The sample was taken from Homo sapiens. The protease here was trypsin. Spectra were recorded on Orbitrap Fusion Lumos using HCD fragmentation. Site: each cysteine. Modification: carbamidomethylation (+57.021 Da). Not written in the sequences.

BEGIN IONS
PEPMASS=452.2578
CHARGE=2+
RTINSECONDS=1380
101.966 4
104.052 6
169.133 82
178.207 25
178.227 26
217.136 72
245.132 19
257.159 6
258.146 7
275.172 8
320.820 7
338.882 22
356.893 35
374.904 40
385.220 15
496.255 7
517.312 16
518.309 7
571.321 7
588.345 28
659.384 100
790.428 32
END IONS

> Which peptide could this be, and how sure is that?
LMAAK(+114.04)QK
Estimated confidence: 0.99

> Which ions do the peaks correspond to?
659.384 → y5
217.136 → a2
790.428 → y6
588.345 → y4
245.132 → b2
517.312 → y3
385.220 → int AAK(+114.04)
275.172 → y2
571.321 → y4-NH3
258.146 → y2-NH3
104.052 → M immonium
257.159 → y2-H2O

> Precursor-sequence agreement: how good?
The calculated m/z equals 452.2577; accordingly, the error equals +0.3 ppm.